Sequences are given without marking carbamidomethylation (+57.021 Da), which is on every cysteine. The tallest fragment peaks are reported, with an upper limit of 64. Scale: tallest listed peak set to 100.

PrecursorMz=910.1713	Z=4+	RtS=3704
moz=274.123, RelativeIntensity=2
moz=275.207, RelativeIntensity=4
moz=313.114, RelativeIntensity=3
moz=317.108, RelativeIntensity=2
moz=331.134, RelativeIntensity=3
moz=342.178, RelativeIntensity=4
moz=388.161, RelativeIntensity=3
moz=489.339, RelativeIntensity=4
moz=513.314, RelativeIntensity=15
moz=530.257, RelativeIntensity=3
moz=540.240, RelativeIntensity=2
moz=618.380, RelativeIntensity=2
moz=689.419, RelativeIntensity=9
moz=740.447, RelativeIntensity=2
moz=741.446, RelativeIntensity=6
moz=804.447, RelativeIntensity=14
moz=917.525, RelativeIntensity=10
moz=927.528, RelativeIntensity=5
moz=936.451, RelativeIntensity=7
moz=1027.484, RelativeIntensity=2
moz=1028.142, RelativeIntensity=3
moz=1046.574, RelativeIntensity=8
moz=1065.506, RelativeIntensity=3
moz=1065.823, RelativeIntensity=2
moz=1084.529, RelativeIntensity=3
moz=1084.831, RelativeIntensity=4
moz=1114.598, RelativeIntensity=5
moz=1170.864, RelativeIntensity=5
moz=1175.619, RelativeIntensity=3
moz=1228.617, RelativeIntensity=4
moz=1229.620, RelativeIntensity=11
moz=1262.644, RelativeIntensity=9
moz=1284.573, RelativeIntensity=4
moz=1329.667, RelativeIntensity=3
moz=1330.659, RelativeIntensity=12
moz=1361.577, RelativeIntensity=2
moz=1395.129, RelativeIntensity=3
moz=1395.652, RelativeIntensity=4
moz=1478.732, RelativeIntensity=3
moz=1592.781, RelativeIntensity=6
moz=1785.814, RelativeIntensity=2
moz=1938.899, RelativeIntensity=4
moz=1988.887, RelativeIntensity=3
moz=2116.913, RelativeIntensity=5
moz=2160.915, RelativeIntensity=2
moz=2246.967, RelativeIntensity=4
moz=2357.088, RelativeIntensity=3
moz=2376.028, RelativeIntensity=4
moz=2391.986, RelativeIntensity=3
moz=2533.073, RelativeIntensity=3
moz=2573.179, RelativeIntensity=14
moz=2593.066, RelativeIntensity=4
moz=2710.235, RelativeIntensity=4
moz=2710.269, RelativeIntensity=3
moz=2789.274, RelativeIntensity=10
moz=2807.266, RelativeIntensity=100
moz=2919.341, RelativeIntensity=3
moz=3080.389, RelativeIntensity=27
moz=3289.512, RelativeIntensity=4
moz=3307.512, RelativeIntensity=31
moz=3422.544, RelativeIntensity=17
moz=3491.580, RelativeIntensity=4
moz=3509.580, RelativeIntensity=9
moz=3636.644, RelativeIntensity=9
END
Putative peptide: GASDGGICIPHSEN[Deamidated]RFPGFDMESEELDAETLKK
Conf.: possible, 55%
Runners-up: GASDGGICIPHSENRFPGFDMESEELDAETLKK as its M+1 isotope [unlikely, 30%]
From protein: Large ribosomal subunit protein uL18 C-terminal eukaryotes domain-containing protein (SMACR_05557, A0A8S8ZYM3); Organism: Sordaria macrospora
Fragment assignments for the first candidate: 274.123 internal IC; 275.207 y(2); 313.114 b(4)-H2O; 317.108 internal SDGG; 388.161 internal GGIC; 489.339 y(4); 540.240 b(7)-H2O; 618.380 y(5); 689.419 y(6); 804.447 y(7); 917.525 y(8); 1027.484 y(26)+++; 1046.574 y(9); 1175.619 y(10); 1262.644 y(11); 1395.129 y(24)-H2O++; 1395.652 y(24)-NH3++; 1938.899 y(17); 2246.967 b(21); 2357.088 y(20); 2376.028 b(22); 2573.179 y(22); 2710.235 y(23); 2789.274 y(24)-H2O; 2807.266 y(24); 3080.389 y(26); 3289.512 y(29)-H2O; 3307.512 y(29); 3422.544 y(30); 3491.580 b(32); 3509.580 y(31)

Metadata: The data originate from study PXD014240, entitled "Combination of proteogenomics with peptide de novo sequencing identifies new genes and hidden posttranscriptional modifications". Sample species: Sordaria macrospora. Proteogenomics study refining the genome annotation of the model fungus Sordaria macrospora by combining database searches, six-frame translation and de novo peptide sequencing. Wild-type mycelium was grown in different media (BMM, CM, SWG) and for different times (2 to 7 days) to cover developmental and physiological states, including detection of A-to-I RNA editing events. Sample details: strain: R19027 (wild type); genotype: wild type; genome: PRJNA391581; material: mycelium; time: 7 days; medium: BMM liquid medium; method: trypsin digestion, pH 8. Proteolysis was carried out with trypsin.